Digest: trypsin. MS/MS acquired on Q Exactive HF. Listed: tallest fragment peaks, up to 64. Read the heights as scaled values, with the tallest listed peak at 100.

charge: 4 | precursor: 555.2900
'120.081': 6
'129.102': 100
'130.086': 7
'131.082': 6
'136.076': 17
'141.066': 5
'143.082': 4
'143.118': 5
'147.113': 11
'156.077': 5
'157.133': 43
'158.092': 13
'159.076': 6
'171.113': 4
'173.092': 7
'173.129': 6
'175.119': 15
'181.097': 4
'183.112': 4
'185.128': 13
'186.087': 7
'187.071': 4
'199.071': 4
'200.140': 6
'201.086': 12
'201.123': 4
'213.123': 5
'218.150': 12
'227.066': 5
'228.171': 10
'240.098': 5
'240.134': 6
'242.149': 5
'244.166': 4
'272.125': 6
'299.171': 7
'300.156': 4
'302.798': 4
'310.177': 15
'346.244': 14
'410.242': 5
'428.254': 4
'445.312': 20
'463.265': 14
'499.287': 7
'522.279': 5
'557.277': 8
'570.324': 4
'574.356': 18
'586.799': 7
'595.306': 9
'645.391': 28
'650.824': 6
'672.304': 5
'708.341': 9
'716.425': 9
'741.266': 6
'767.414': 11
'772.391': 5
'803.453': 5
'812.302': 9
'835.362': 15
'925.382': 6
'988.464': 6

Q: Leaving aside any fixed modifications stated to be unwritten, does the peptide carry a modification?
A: Modifications to report: none.

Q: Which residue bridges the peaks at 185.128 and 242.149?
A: The residue mass of glycine (G) is 57.021, which matches the gap of 57.021.

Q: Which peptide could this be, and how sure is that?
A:
- ALGEKRETASEQDSAAEVKAK (confidence 99%)

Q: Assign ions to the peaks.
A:
y1 +K: 147.113
y2 +A: 218.150
y3 +K: 346.244
y4 +V: 445.312
y5 +E: 574.356
y6 +A: 645.391
y7 +A: 716.425
y8 +S: 803.453
b2 +AL: 185.128
b3 +G: 242.149
b5 +EK: 499.287
b10^2: 522.279
b11^2 +E: 586.799
b12^2 +Q: 650.824
b13^2 +D: 708.341
y1-H2O: 129.102
y1-NH3: 130.086
y2-H2O: 200.140
y2-NH3: 201.123
a2: 157.133
int(AAE): 272.125
int(LGE): 300.156

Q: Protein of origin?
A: Eukaryotic translation initiation factor 4E type 2 (Aud_006494, A0A8E0QRE3, Aspergillus udagawae), residues 105 to 125 (shared; other genes: 3).

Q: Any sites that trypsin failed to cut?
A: Missed after K5, R6 and K19; count 3.